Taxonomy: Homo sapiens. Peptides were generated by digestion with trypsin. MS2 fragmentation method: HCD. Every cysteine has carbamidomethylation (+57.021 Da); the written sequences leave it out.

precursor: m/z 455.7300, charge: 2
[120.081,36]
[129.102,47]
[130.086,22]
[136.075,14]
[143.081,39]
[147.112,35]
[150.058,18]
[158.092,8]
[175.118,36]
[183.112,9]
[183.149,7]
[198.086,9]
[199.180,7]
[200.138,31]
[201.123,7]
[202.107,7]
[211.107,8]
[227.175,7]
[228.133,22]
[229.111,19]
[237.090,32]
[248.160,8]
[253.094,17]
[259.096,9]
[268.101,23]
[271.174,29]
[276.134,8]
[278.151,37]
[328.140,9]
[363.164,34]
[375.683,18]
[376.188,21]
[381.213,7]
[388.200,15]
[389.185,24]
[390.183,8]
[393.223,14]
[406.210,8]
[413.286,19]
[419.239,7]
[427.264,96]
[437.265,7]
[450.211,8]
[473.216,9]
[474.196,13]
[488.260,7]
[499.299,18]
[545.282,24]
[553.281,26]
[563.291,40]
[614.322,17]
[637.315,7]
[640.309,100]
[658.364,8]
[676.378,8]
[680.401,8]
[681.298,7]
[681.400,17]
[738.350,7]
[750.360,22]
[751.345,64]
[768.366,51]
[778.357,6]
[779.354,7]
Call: (carb)-VQSFQMK - 0.90
Formula: C39H63N11O12S | Monoisotopic mass: 909.4378 Da | Precursor mass error: +8.3 ppm | From protein: Vacuolar protein sorting-associated protein 35 (VPS35, Q96QK1) | Position in protein: 25-31 | Stretches of unproven order: none
Peak identities:
120.08 → imm(F)
129.10 → y1-H2O
130.09 → y1-NH3
143.08 → b1
147.11 → y1
278.15 → y2
363.16 → internal QSF
375.68 → y6-H2O++
388.20 → y3-H2O
389.19 → y3-NH3
406.21 → y3
553.28 → y4
640.31 → y5
750.36 → y6-H2O
751.35 → y6-NH3
768.37 → y6